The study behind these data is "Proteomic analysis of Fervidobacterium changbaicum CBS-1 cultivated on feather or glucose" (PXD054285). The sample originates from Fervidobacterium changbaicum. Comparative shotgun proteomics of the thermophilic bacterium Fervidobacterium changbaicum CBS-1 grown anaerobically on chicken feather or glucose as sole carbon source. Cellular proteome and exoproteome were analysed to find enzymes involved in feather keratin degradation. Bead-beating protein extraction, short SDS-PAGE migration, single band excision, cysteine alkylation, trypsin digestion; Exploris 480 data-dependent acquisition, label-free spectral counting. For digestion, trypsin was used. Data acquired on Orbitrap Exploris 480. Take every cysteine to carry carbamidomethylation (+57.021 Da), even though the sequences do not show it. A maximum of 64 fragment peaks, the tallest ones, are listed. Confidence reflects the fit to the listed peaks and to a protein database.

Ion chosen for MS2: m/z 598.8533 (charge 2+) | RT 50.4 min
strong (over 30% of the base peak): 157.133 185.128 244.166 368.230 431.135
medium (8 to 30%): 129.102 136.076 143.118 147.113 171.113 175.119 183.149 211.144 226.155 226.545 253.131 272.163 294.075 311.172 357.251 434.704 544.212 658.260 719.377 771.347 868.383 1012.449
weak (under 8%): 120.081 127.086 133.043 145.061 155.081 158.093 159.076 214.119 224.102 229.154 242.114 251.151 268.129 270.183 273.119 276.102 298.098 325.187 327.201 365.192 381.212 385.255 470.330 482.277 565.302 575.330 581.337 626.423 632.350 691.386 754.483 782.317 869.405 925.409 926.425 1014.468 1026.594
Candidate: GLTGNQGVIIPK
Estimated confidence: 0.99
Other possibilities: none close
Mods: none
Calculated monoisotopic mass: 1195.6925 Da
Mass error: -0.4 ppm
Cleavages seen: 8 of 11
Species: Fervidobacterium changbaicum
Observed mass: 1195.692 Da
Marked peaks:
129.102	y1-18
143.118	a2
147.113	y1
171.113	b2
226.155	y2-18
244.166	y2
270.183	int(GVI)
272.163	b3
273.119	int(TGN)
311.172	b4-18
357.251	y3
470.330	y4
626.423	y6
754.483	y7
1026.594	y10